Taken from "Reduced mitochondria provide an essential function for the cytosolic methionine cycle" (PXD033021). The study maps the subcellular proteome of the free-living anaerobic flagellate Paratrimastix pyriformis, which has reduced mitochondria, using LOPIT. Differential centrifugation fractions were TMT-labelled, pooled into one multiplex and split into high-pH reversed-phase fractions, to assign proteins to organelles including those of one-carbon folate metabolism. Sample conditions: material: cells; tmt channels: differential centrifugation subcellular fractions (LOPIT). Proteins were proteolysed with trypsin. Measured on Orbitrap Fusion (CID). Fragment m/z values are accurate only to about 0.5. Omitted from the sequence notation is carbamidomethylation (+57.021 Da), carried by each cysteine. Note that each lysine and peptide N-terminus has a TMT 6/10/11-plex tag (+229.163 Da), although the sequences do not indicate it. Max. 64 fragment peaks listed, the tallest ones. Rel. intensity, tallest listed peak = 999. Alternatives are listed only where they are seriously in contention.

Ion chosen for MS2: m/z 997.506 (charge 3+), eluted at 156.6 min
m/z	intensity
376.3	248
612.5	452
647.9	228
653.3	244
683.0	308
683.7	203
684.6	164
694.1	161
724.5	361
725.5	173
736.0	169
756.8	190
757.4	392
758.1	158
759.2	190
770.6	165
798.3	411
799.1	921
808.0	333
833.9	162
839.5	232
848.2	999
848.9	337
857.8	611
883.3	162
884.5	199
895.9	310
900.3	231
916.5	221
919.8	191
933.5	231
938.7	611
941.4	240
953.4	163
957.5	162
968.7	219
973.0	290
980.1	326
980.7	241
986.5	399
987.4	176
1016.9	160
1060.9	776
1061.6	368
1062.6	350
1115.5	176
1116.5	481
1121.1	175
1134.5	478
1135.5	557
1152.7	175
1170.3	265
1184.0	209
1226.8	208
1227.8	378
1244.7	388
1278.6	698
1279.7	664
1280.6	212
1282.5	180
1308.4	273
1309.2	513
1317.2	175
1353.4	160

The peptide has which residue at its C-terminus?
K = lysine.

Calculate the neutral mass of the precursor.
2989.496 Da, the result of (m/z minus 1.00728) times 3.

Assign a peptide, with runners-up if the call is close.
EIMTHGPVEAAFTVYEDFANYK - 0.99

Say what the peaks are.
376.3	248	y1
612.5	452	b9++
647.9	228	b10++
653.3	244	y3
683.0	308	unknown
683.7	203	b11++
684.6	164	unknown
694.1	161	unknown
724.5	361	y4
725.5	173	y4 isotope
736.0	169	unknown
756.8	190	b12++
757.4	392	unknown
758.1	158	unknown
759.2	190	unknown
770.6	165	unknown
798.3	411	unknown
799.1	921	unknown
808.0	333	unknown
833.9	162	unknown
839.5	232	unknown
848.2	999	unknown
848.9	337	unknown
857.8	611	unknown
883.3	162	unknown
884.5	199	y13++
895.9	310	unknown
900.3	231	unknown
916.5	221	unknown
919.8	191	unknown
933.5	231	unknown
938.7	611	b15++
941.4	240	unknown
953.4	163	unknown
957.5	162	unknown
968.7	219	unknown
973.0	290	unknown
980.1	326	unknown
980.7	241	unknown
986.5	399	y6
987.4	176	y6 isotope
1016.9	160	unknown
1060.9	776	b17++
1061.6	368	unknown
1062.6	350	unknown
1115.5	176	y7
1116.5	481	unknown
1121.1	175	unknown
1134.5	478	b18++
1135.5	557	unknown
1152.7	175	unknown
1170.3	265	unknown
1184.0	209	unknown
1226.8	208	b20++
1227.8	378	unknown
1244.7	388	unknown
1278.6	698	y8
1279.7	664	y8 isotope
1280.6	212	unknown
1282.5	180	unknown
1308.4	273	unknown
1309.2	513	unknown
1317.2	175	unknown
1353.4	160	unknown

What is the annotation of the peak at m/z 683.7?
That's b11++ at m/z 683.7, in other words the first 11 residues (EIMTHGPVEAA), charge 2+.

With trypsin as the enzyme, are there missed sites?
No site was missed.